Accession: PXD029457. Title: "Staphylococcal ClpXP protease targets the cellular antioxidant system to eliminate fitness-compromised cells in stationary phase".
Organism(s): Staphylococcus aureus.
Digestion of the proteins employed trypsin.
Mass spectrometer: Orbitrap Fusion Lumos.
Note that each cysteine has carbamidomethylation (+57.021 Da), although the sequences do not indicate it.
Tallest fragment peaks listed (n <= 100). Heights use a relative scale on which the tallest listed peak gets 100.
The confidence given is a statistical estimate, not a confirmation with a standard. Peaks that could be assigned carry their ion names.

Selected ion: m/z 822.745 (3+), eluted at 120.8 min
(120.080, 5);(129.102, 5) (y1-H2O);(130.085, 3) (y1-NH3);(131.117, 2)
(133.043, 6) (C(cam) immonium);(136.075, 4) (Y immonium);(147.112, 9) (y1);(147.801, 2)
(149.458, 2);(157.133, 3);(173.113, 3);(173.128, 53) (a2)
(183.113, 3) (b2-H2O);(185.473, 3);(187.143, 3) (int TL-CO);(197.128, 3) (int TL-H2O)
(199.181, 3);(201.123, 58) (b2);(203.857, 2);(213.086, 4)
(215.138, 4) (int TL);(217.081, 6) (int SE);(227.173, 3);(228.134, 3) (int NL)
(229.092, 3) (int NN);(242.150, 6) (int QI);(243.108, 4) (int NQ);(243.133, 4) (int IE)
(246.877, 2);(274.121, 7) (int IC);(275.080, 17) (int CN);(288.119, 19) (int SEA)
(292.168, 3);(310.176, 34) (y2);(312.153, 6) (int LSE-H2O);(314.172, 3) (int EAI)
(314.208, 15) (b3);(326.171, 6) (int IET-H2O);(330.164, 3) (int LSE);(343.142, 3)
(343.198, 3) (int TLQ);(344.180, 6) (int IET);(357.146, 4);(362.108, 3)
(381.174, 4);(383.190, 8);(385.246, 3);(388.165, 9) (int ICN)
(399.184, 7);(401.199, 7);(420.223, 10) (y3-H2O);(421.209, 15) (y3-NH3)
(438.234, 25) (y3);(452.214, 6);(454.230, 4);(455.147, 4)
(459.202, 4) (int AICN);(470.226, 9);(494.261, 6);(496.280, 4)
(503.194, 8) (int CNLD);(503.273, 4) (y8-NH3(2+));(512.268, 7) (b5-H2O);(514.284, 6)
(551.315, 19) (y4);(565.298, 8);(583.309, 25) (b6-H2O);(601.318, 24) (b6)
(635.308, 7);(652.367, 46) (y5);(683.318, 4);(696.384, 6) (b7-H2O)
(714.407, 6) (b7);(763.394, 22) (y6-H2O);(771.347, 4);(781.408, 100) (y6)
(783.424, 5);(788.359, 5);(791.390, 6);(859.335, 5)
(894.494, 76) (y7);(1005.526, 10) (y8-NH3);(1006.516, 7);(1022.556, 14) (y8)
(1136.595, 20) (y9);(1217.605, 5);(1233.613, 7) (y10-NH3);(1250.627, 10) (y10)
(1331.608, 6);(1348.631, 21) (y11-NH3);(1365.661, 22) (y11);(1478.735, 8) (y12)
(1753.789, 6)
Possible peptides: {"SLLSEAICNLDNNQIETLQYK": 0.99}
Formula: C105H172N28O38S
Matched intensity: 82%
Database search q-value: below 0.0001